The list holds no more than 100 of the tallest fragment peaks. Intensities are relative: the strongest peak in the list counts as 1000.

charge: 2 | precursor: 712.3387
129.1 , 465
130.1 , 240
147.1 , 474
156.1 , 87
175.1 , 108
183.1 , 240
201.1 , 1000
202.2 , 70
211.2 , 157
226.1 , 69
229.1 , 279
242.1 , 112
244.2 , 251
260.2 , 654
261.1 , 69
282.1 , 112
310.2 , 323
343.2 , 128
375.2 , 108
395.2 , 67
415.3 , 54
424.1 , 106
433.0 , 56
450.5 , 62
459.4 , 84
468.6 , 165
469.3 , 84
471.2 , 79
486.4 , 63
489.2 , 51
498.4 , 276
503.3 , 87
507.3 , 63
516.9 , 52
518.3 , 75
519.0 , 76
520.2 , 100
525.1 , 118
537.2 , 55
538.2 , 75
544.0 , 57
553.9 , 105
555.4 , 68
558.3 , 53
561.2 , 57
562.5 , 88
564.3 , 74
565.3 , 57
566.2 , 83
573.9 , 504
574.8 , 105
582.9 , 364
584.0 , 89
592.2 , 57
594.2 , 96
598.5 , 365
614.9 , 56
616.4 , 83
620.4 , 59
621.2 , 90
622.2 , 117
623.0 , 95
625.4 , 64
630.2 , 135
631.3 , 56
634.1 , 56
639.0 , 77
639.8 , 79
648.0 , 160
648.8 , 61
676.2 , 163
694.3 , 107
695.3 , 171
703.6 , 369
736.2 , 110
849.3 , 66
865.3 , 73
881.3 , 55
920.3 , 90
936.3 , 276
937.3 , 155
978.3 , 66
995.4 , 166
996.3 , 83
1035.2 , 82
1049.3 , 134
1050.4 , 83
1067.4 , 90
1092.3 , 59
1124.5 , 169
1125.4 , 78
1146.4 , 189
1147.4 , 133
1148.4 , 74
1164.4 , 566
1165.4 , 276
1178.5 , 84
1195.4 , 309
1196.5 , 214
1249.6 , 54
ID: KMT[Phospho]IS[Phospho]KSEVLK (prob. 80%)
Fragment annotation: y1-H2O+ (129.1), y1+ (147.1), b2-H2O+ or y2-H2O+ (242.1), y2+ (260.2), b3-H3PO4+ (343.2), b3-NH3+ (424.1), y4-NH3+ (471.2), b4-NH3+ (537.2), y5-NH3+ (558.3), y9-H2O++ or b9-H2O++ (573.9), y9++ or b9++ (582.9), precursor-H2O++ (703.6), b6+ (849.3), b7+ (936.3), b7+ isotope (937.3), b9-H2O+ (1146.4), y9+ or b9+ (1164.4), a10+ (1249.6)

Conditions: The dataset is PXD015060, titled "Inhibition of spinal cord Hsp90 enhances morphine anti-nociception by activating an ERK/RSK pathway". The sample material stems from Mus musculus. Recorded for this sample: material: spinal cord lysate; extract: SDS-PAGE gel slice, in-gel trypsin digest. The instrument in this experiment was Orbitrap Fusion Lumos. Low-resolution MS/MS; allow 0.5 m/z on fragment masses.